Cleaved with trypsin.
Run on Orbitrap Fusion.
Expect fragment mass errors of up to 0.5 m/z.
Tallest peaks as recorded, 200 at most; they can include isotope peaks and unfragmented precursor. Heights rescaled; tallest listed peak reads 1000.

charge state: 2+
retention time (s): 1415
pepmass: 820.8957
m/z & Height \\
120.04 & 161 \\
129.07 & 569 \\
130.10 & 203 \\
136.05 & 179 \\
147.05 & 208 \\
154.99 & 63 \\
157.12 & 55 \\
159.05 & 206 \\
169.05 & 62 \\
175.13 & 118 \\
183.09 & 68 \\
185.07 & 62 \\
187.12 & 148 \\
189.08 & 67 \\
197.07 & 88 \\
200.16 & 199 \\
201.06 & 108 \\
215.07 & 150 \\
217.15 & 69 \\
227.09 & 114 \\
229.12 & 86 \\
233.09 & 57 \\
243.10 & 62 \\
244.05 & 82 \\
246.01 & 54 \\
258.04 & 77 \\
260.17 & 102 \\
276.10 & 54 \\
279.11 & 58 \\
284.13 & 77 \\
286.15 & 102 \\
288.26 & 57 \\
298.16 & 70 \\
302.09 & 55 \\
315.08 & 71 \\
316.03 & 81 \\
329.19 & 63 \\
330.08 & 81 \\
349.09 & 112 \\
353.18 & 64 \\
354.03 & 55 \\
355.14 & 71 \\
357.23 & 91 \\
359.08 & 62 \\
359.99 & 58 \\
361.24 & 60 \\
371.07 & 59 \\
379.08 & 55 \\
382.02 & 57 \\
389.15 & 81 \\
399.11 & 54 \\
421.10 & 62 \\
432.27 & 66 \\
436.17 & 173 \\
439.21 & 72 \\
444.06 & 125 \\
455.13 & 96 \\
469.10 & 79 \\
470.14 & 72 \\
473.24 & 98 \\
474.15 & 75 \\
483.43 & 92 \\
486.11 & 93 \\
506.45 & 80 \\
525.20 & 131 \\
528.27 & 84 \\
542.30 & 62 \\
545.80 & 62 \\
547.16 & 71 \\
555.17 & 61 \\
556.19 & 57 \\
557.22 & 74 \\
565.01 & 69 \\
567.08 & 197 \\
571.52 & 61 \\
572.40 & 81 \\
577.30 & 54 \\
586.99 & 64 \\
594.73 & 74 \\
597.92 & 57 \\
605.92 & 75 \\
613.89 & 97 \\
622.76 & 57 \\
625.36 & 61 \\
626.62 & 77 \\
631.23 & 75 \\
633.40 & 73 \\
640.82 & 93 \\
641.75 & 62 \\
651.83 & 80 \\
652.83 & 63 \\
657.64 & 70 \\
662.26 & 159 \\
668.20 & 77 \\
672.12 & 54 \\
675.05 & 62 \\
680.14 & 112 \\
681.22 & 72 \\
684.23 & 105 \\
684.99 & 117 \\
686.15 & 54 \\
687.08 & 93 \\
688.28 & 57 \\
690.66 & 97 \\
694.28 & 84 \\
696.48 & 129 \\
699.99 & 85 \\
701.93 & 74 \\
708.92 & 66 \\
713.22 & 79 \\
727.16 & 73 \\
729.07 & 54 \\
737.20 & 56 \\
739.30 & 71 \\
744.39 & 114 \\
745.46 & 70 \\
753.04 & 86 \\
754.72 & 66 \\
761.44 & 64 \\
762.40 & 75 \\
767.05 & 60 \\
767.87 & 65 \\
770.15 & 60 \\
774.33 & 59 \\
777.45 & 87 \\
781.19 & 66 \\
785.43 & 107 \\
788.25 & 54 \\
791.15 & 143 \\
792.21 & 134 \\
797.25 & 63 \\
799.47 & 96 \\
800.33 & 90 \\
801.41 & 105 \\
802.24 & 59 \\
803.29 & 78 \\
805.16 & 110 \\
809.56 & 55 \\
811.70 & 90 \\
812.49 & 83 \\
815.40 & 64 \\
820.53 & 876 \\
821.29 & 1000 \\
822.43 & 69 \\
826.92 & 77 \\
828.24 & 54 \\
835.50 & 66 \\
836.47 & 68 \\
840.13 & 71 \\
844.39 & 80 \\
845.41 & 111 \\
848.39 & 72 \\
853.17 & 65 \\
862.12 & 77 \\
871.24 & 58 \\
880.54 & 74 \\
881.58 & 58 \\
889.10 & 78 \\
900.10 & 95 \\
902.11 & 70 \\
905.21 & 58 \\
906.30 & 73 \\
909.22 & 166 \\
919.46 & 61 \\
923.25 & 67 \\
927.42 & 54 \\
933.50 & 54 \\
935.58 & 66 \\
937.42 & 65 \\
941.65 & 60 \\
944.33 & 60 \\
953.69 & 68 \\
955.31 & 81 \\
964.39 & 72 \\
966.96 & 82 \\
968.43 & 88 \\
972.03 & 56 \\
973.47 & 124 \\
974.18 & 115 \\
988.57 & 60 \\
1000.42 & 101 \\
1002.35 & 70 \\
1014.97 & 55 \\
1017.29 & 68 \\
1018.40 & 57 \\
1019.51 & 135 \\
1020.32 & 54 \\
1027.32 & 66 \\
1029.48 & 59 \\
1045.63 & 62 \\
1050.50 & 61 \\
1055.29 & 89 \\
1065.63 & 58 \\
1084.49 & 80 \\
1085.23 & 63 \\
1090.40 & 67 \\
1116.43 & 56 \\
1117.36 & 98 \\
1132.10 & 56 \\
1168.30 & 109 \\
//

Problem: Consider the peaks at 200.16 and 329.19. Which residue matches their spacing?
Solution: That is a gap of 129.03, so it matches glutamate (E) (residue mass 129.04).

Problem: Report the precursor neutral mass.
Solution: The calculation (m/z − 1.00728) × 2 returns 1639.777 Da.

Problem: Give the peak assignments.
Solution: y1-H2O at 129.07, y1 at 147.05, b2 at 200.16, y5 at 567.08, y4 at 436.17, imm(F) at 120.04, b4 at 444.06, y6 at 680.14, y3 at 349.09, y8 at 955.31, y9 at 1084.49, b5 at 557.22, b2-NH3 at 183.09, b3 at 329.19

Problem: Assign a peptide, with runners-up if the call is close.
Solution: AKEDLEQFLMSSDK (confident, 99%)

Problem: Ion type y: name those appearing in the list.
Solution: y1, y3, y4, y5, y6, y8 and y9.

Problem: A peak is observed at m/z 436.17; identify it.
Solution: mz=436.17; ion=y4; description=the last 4 residues (SSDK), charge 1+